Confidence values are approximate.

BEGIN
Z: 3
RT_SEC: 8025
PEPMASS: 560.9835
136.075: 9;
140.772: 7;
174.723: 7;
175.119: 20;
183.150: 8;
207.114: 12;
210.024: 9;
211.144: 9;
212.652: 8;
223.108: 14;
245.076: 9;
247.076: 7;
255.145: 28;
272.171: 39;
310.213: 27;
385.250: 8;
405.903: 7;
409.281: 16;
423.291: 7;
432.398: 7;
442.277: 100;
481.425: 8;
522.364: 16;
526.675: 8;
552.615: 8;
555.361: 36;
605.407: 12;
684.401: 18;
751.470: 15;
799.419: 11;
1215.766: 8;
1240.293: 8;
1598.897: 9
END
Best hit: VPIVLTQMDELGIPR, 0.99
Modifications: none | Molecular formula: C75H129N19O22S | Precursor error: +0.4 ppm | From protein: Pentacotripeptide-repeat region of PRORP domain-containing protein (LtaPh_2904451, A0A640KL19) | Position in protein: 339-353 | Observed mass: 1679.929 Da | Residues the ladder does not order: V1-I3, T6-Q7
Annotated peaks: y4 = 442.28 | y2 = 272.17 | y5 = 555.36 | y2-NH3 = 255.15 | b3 = 310.21 | y1 = 175.12 | y6 = 684.40 | b4 = 409.28 | b5 = 522.36 | b7 = 751.47 | b6-H2O = 605.41 | y7 = 799.42 | internal-DE = 245.08 | internal-PI = 211.14 | y3 = 385.25 | internal-PI-CO = 183.15 | internal-MD = 247.08

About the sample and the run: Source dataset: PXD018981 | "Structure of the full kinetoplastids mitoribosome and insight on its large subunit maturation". Organisms in this study: Leishmania tarentolae and Trypanosoma cruzi cruzi. enzyme=trypsin. Spectrometer: Q Exactive.